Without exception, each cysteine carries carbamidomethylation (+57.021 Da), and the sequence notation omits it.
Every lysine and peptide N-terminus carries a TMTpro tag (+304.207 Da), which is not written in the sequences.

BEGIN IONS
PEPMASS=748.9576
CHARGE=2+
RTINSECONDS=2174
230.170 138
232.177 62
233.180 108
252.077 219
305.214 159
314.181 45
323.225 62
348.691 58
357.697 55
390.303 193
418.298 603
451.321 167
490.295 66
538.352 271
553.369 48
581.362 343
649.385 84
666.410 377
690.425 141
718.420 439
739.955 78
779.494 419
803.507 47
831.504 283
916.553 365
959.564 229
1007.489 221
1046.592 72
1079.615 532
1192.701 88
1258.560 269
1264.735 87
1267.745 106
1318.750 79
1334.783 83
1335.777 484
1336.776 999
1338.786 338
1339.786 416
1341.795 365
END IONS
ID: IYHLQSK
ID confidence: 99%
Alternatives: nothing close
Modifications: only the fixed ones
Formula: C57[13C]14H115N13[15N]4O17
Calculated monoisotopic mass: 1495.9008 Da
Precursor mass error: -0.1 ppm
Matched intensity: 53%
Bonds covered: 6 of 6
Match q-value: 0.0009
Organism: Mus musculus
Observed mass: 1495.901 Da
Peak annotations: 451.321 y_1, 538.352 y_2, 666.410 y_3, 779.494 y_4, 916.553 y_5, 1079.615 y_6, 418.298 b_1, 581.362 b_2, 718.420 b_3, 831.504 b_4, 959.564 b_5, 1046.592 b_6, 649.385 y_3-NH3, 390.303 a_1, 553.369 a_2, 690.425 a_3, 803.507 a_4, 739.955 precursor-H2O²⁺, 305.214 whole tag

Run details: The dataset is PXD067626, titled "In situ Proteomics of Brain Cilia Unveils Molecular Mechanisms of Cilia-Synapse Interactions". Origin (species): Mus musculus. Streptavidin bead enrichment of biotinylated proteins, on-bead trypsin digestion, TMTpro labelling, pooling, high-pH reversed-phase fractionation (6 or 12 fractions); nanoLC on Accucore C18 with FAIMS on Orbitrap Exploris 480 or Ascend, HCD MS2. Recorded for this sample: extract: streptavidin-enriched biotinylated proteins; fraction: fraction 9. For digestion, trypsin was used. Fragmented using HCD.